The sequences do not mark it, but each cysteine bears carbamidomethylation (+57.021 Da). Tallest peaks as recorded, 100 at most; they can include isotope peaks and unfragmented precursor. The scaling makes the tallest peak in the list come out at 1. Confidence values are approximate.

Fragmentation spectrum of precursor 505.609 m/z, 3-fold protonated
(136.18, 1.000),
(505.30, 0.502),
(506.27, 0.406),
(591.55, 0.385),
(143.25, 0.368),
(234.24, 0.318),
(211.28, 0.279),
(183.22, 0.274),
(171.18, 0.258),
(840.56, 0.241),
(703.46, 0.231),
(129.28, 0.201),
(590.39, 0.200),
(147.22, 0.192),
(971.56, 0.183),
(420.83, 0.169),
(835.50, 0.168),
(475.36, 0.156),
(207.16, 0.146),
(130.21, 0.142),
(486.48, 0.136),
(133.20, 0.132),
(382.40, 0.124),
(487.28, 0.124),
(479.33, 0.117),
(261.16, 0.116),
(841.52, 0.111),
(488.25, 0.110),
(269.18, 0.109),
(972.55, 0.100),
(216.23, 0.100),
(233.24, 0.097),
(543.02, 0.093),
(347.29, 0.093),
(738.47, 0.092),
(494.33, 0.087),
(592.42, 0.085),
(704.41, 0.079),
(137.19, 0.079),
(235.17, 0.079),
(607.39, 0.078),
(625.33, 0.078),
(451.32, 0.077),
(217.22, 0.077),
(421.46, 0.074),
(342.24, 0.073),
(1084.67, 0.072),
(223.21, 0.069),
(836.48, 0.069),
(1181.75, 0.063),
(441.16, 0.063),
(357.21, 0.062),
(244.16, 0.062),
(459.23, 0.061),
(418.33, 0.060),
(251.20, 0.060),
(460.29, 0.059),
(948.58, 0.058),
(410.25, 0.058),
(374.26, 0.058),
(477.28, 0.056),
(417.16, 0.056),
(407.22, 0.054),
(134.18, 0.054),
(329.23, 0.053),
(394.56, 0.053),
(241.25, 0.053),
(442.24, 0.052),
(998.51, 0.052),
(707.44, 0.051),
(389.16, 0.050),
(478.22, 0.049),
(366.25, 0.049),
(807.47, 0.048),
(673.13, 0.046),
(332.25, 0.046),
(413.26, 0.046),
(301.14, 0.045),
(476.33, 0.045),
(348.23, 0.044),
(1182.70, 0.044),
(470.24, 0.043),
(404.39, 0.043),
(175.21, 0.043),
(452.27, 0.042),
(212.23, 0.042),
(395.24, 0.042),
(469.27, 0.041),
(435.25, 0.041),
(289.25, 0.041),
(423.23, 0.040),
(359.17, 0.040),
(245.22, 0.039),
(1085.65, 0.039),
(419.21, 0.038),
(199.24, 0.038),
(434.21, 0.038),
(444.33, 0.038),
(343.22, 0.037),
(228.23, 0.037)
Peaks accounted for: 147.22 = y1; 234.24 = y2; 347.29 = y3; 418.33 = y4; 475.36 = y5; 590.39 = y6; 703.46 = y7; 840.56 = y8; 420.83 = y8++; 971.56 = y9; 486.48 = y9++; 1084.67 = y10; 543.02 = y10++; 1181.75 = y11; 591.55 = y11++; 171.18 = b2; 413.26 = b4-H2O; 143.25 = a2; 216.23 = y2-H2O or b4++; 136.18 = imm Y; 476.33 = y5 iso1; 704.41 = y7 iso1; 841.52 = y8 iso1; 972.55 = y9 iso1; 1085.65 = y10 iso1; 1182.70 = y11 iso1
Best candidate: VAYPLMHIDGALSK
Estimated confidence: almost certain
Close rivals: none
Mods: none
Molecular formula: C69H111N17O19S
Matched intensity: 43%
Taxon: Trypanosoma brucei
Neutral mass: 1513.805 Da
Order not fixed by the main ion series: V1-A2

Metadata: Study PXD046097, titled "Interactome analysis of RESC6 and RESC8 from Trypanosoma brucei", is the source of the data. The sample derives from Trypanosoma brucei. Experimental condition: strain: procyclic form 29-13; material: mitochondrial extract; extract: streptavidin pulldown of biotinylated proteins; genotype: RESC8-TurboID, RESC14 RNAi. Digested with trypsin. Instrument: Orbitrap Fusion Lumos, HCD. Low-resolution MS/MS; allow 0.5 m/z on fragment masses.